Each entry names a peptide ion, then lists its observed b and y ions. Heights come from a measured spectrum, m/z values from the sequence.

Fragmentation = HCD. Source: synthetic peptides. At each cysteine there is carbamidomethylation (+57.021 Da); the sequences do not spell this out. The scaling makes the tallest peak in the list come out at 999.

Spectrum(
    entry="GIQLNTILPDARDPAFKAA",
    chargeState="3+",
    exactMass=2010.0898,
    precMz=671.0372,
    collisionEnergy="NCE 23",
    peakList=[(161.092,17,"y2"),(171.113,232,"b2"),(289.187,30,"y3"),(299.171,747,"b3"),(412.255,227,"b4"),(436.255,13,"y4"),(473.759,245,"y9 2+"),(526.298,85,"b5"),(531.272,13,"y10 2+"),(579.799,601,"y11 2+"),(604.345,142,"y6"),(627.346,101,"b6"),(636.341,543,"y12 2+"),(692.883,440,"y13 2+"),(740.430,65,"b7"),(743.407,451,"y14 2+"),(800.428,999,"y15 2+"),(853.514,59,"b8"),(856.970,890,"y16 2+"),(920.999,446,"y17 2+"),(946.510,9,"y9"),(1158.590,45,"y11"),(1271.674,9,"y12")]
)

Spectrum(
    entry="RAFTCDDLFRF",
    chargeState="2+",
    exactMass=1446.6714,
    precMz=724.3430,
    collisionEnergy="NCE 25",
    peakList=[(166.086,576,"y1"),(582.340,942,"y4"),(641.803,588,"b10 2+"),(697.367,740,"y5"),(751.319,654,"b6"),(866.346,999,"b7"),(972.424,92,"y7"),(979.430,176,"b8"),(1126.499,206,"b9"),(1291.578,139,"y10")]
)

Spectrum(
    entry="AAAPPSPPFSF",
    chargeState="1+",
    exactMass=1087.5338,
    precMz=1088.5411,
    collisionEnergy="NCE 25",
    peakList=[(143.081,1,"b2"),(214.119,4,"b3"),(253.118,1,"y2"),(311.171,15,"b4"),(400.187,1,"y3"),(408.224,9,"b5"),(495.256,34,"b6"),(497.239,8,"y4"),(592.309,31,"b7"),(594.292,659,"y5"),(681.324,13,"y6"),(689.362,5,"b8"),(778.377,45,"y7"),(836.430,30,"b9"),(875.430,999,"y8"),(923.462,49,"b10"),(946.467,97,"y9"),(1017.504,1,"y10")]
)

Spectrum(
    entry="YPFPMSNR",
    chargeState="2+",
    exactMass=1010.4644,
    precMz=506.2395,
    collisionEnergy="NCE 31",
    peakList=[(175.119,17,"y1"),(254.121,3,"y4 2+"),(261.123,219,"b2"),(289.162,4,"y2"),(302.647,221,"y5 2+"),(376.181,111,"y6 2+"),(408.192,59,"b3"),(424.708,136,"y7 2+"),(505.245,5,"b4"),(507.234,73,"y4"),(604.287,999,"y5"),(751.356,327,"y6"),(848.408,98,"y7")]
)

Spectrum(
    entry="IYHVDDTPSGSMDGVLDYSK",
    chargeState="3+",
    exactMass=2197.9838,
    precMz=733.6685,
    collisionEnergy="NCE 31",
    peakList=[(147.113,238,"y1"),(234.145,283,"y2"),(397.208,364,"y3"),(414.214,497,"b3"),(512.235,528,"y4"),(513.282,230,"b4"),(625.319,661,"y5"),(628.309,159,"b5"),(678.311,97,"y13 2+"),(724.388,110,"y6"),(743.336,231,"b6"),(781.409,623,"y7"),(844.384,776,"b7"),(844.385,776,"b16 2+"),(896.436,999,"y8"),(983.430,68,"b18 2+"),(1027.476,241,"y9"),(1028.468,215,"b9"),(1085.490,171,"b10"),(1114.509,78,"y10"),(1171.530,148,"y11"),(1172.522,223,"b11"),(1258.562,100,"y12")]
)

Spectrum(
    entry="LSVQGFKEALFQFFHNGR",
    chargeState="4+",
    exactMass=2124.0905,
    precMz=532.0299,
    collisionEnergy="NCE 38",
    peakList=[(175.119,510,"y1"),(201.123,451,"b2"),(232.140,919,"y2"),(242.125,300,"y4 2+"),(346.183,427,"y3"),(483.242,815,"y4"),(526.757,88,"y8 2+"),(630.311,745,"y5"),(777.379,999,"y6"),(905.438,505,"y7"),(960.515,222,"b9"),(1052.506,327,"y8"),(1165.590,101,"y9"),(1236.627,81,"y10")]
)

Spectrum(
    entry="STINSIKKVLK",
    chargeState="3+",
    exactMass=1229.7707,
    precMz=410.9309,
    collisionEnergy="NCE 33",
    peakList=[(147.113,891,"y1"),(189.087,456,"b2"),(260.197,433,"y2"),(308.231,26,"y5 2+"),(359.265,225,"y3"),(364.773,43,"y6 2+"),(408.289,276,"y7 2+"),(416.214,47,"b4"),(465.311,999,"y8 2+"),(487.360,427,"y4"),(521.853,692,"y9 2+"),(572.377,230,"y10 2+"),(615.455,544,"y5"),(728.539,224,"y6"),(815.571,462,"y7"),(929.614,501,"y8")]
)

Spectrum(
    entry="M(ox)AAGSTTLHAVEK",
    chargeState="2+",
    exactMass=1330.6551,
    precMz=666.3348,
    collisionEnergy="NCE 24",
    peakList=[(147.113,109,"y1"),(219.080,830,"b2"),(276.155,216,"y2"),(290.117,555,"b3"),(347.138,123,"b4"),(375.224,128,"y3"),(434.170,72,"b5"),(446.261,187,"y4"),(479.227,18,"b10 2+"),(493.269,12,"y9 2+"),(521.780,42,"y10 2+"),(528.761,25,"b11 2+"),(535.218,27,"b6"),(557.299,379,"y11 2+"),(583.320,258,"y5"),(592.817,80,"y12 2+"),(593.282,62,"b12 2+"),(636.266,28,"b7"),(696.404,139,"y6"),(749.350,33,"b8"),(797.452,183,"y7"),(886.409,115,"b9"),(898.499,262,"y8"),(957.446,91,"b10"),(985.531,232,"y9"),(1042.553,999,"y10"),(1056.514,173,"b11"),(1113.590,583,"y11"),(1184.627,86,"y12"),(1185.557,73,"b12")]
)

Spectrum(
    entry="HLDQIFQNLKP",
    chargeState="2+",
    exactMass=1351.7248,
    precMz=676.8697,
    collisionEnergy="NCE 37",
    peakList=[(116.071,157,"y1"),(244.166,251,"y2"),(251.150,684,"b2"),(366.177,179,"b3"),(494.236,597,"b4"),(607.320,999,"b5"),(754.388,564,"b6"),(882.447,328,"b7"),(996.490,472,"b8"),(1102.589,89,"y9"),(1109.574,135,"b9")]
)

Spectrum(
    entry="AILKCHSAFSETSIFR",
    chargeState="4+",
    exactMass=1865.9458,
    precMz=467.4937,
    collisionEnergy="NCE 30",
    peakList=[(175.119,255,"y1"),(185.128,366,"b2"),(218.139,32,"y3 2+"),(298.213,27,"b3"),(322.187,999,"y2"),(362.202,35,"b6 2+"),(405.718,106,"b7 2+"),(435.271,608,"y3"),(441.237,110,"b8 2+"),(514.771,104,"b9 2+"),(522.303,871,"y4"),(558.287,170,"b10 2+"),(622.808,118,"b11 2+"),(623.351,310,"y5"),(673.332,93,"b12 2+"),(723.397,37,"b6"),(810.429,35,"b7"),(881.466,33,"b8")]
)

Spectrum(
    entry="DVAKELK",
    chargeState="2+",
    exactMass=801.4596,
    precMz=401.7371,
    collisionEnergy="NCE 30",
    peakList=[(147.113,436,"y1"),(215.103,274,"b2"),(260.197,263,"y2"),(286.140,63,"b3"),(294.689,107,"y5 2+"),(389.239,161,"y3"),(517.334,176,"y4"),(543.277,193,"b5"),(588.372,999,"y5"),(656.361,34,"b6")]
)

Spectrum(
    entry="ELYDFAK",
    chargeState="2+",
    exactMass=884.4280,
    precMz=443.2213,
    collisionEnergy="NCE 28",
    peakList=[(147.113,154,"y1"),(218.150,234,"y2"),(243.134,53,"b2"),(322.158,341,"y5 2+"),(365.218,402,"y3"),(378.700,33,"y6 2+"),(480.245,746,"y4"),(643.309,999,"y5"),(756.393,39,"y6")]
)

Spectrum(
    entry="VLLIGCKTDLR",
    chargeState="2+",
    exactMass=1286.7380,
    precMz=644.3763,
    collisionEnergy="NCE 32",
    peakList=[(175.119,182,"y1"),(213.160,747,"b2"),(288.203,999,"y2"),(326.244,423,"b3"),(396.705,38,"y6 2+"),(403.230,24,"y3"),(425.216,133,"y7 2+"),(439.328,17,"b4"),(481.758,233,"y8 2+"),(504.278,67,"y4"),(538.300,417,"y9 2+"),(594.842,178,"y10 2+"),(632.373,98,"y5"),(656.380,15,"b6"),(792.403,145,"y6"),(849.425,990,"y7"),(885.523,13,"b8"),(962.509,474,"y8"),(1000.550,245,"b9"),(1075.593,321,"y9"),(1188.677,22,"y10")]
)